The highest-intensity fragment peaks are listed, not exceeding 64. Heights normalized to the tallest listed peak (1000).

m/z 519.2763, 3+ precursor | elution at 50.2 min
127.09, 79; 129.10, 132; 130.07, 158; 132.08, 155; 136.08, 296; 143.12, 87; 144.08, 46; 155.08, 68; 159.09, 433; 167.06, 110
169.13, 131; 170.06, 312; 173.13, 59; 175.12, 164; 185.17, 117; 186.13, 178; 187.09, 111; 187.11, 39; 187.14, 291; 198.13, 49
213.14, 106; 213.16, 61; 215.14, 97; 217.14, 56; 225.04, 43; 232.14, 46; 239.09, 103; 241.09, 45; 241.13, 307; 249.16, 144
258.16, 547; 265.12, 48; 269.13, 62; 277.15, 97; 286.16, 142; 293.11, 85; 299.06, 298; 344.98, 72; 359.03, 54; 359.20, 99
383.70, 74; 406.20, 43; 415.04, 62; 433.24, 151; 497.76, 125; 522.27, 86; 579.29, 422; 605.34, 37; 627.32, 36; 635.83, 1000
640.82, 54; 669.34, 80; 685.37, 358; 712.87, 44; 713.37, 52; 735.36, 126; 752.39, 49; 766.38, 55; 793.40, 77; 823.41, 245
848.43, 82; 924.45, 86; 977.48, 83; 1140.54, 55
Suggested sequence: WVLYELSNYRGR, firm
Mods: none
Molecular formula: C72H106N20O19
Precursor error: +8.2 ppm
Explained intensity: 52%
Bonds covered: 8 of 11
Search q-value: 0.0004
Protein: Gamma-crystallin D (CRYGD, P07320)
Position in protein: 131-142
Termini: one end was not made by the enzyme
What each peak is: 136.08 imm Y | 159.09 imm W | 175.12 y1 | 185.17 internal-VL-CO | 213.16 internal-VL | 232.14 y2 | 249.16 internal-LY-CO | 258.16 a2 | 265.12 internal-YE-CO | 277.15 internal-LY | 286.16 b2 | 293.11 internal-YE | 406.20 internal-LYE | 433.24 y7++ | 497.76 y8++ | 579.29 y9++ | 627.32 y10-NH3++ | 635.83 y10++ | 685.37 y11++ | 735.36 y6-NH3 | 752.39 y6 | 848.43 y7-NH3 | 977.48 y8-NH3 | 1140.54 y9-NH3

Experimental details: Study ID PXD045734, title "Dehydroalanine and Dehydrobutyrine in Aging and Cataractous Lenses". The sample derives from Homo sapiens. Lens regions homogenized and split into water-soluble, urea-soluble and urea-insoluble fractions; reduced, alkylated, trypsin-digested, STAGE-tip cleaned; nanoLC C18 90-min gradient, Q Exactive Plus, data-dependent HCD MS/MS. Experimental condition: material: lens fiber cells; extract: urea-insoluble fraction; lens region: outer nucleus. Proteins were cut into peptides with trypsin. Method used for fragmentation: HCD.